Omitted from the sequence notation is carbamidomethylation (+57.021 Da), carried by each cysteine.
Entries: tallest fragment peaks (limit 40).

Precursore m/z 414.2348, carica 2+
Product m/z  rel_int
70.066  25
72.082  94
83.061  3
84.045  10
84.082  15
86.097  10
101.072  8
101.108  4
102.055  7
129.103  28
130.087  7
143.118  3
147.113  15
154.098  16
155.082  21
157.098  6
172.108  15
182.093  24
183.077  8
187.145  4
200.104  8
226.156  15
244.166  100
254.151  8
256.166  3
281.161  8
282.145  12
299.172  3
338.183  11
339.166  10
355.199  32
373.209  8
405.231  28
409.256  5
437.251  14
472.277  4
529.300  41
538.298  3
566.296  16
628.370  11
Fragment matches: y1 at 147.113; y2 at 244.166; y3 at 373.209; y4 at 472.277; y5 at 529.300; y6 at 628.370; b2 at 200.104; b3 at 299.172; y1-H2O at 129.103; y1-NH3 at 130.087; y2-H2O at 226.156; y3-H2O at 355.199; b2-H2O at 182.093; b2-NH3 at 183.077; b3-H2O at 281.161; b3-NH3 at 282.145; b4-H2O at 338.183; b4-NH3 at 339.166; b5-H2O at 437.251; b6-H2O at 566.296; a1 at 101.072; a2 at 172.108; p-H2O 2+ at 405.231; internal VG at 157.098; internal VGV at 256.166; Imm-P at 70.066; Imm-V at 72.082; Imm-E-H2O at 84.045; Imm-K-NH3 at 84.082; Imm-K at 101.108; Imm-E at 102.055
Candidates: {"QAVGVEPK": "99%"}
Modified residues: none
Formula: C36H62N10O12
Calculated monoisotopic mass: 826.4549 Da
Error: +0.2 ppm
Intensity explained: 89%
Bond coverage: 6 of 7
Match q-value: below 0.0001
Source protein: NADH-cytochrome b5 reductase (FUG_LOCUS257972, A0A2H3FT63)
Location: 65-72
Species: Gibberella zeae
Residues the ladder does not order: Q1-A2

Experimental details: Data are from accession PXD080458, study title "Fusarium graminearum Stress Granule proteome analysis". The biological source of the sample is Fusarium graminearum. Sample details: extract: stress granule-enriched fraction. Proteolysis: trypsin. The instrument used was Q Exactive.